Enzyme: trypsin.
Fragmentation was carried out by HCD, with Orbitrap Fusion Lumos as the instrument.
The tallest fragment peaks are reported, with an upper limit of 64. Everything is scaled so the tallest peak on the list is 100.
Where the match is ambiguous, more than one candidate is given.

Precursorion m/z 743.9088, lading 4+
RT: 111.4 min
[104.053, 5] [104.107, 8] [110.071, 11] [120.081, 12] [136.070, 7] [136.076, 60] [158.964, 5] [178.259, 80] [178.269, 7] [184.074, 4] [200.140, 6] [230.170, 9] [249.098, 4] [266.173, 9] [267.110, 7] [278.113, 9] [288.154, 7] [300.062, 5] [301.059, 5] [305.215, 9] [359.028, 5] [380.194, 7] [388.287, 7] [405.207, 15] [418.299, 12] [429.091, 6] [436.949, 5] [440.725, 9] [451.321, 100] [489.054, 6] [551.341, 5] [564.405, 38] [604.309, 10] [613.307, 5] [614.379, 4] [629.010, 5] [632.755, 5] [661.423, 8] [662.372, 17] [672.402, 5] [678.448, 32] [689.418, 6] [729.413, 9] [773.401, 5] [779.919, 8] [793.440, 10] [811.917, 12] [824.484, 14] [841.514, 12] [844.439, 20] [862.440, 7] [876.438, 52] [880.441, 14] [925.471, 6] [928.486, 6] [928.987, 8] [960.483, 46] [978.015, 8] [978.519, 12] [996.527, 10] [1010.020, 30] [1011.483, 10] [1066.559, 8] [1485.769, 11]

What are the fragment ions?
451.321 = y1, 564.405 = y2, 678.448 = y3, 841.514 = y4, 418.299 = b1, 662.372 = b3, 880.441 = b5, 1011.483 = b6, 1485.769 = b10, 811.917 = b11^2+, 876.438 = b12^2+, 960.483 = b14^2+, 1010.020 = b15^2+, 1066.559 = b16^2+, 661.423 = y3-NH3, 824.484 = y4-NH3, 862.440 = b5-H2O, 249.098 = internal HE-H2O, 267.110 = internal HE, 278.113 = internal YN, 380.194 = internal LHE, 104.053 = imm. M, 110.071 = imm. H, 120.081 = imm. F, 136.076 = imm. Y, 305.215 = whole tag

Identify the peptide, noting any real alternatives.
- [+304.2071]-IEDM[+15.9949]AMLTFLHEPAVLYNLK[+304.2071] | 0.99